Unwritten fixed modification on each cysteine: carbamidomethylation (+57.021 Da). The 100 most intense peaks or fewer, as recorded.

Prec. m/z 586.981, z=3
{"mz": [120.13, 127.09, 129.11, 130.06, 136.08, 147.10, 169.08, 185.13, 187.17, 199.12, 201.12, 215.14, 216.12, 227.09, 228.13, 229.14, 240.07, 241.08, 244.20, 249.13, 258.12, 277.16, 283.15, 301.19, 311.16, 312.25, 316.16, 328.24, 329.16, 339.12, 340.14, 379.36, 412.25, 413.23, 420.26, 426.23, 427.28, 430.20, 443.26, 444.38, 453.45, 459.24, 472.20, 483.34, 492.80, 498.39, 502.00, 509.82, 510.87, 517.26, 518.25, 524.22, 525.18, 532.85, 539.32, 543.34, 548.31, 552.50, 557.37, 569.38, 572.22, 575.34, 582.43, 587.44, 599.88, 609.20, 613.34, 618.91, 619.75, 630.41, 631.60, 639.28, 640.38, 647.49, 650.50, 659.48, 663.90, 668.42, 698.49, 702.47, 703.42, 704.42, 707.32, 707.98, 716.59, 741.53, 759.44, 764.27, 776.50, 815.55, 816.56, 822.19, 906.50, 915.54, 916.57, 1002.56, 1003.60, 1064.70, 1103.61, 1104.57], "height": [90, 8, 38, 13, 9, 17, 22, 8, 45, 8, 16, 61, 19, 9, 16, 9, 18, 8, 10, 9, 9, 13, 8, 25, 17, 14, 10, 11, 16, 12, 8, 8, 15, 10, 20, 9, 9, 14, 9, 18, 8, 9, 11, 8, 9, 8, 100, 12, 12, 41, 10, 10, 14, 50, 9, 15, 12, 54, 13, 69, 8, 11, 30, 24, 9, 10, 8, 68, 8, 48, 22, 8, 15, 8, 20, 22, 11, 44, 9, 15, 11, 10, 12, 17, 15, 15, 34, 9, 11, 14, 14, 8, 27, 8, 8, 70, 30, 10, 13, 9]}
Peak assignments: 129.11 [y1-H2O] | 147.10 [y1] | 187.17 [a2] | 215.14 [b2] | 328.24 [b3] | 379.36 [b7^2] | 420.26 [y3] | 453.45 [y7^2] | 502.00 [y8^2] | 543.34 [b5] | 548.31 [y4] | 552.50 [y9^2] | 609.20 [y10^2] | 639.28 [b6-NH3] | 647.49 [y5] | 659.48 [y11^2] | 716.59 [y12^2] | 776.50 [y6] | 1002.56 [y8] | 1003.60 [y8 13C] | 1103.61 [y9] | 1104.57 [y9 13C]
Rank 1: VDLNTLTPEEVKSWK
ID confidence: 99%
Modifications: none; Bond coverage: 12 of 14; Measured neutral mass: 1757.921 Da; Order taken from the database: V1-D2, S13-W14

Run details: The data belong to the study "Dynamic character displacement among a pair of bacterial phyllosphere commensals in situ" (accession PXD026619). Organisms in this study: Rhizobium sp. Leaf68 and Sphingomonas sp. Leaf257. The digestion used trypsin. Note that the data were acquired on Orbitrap Fusion with HCD fragmentation. The fragment scans are low resolution (about ±0.5 m/z).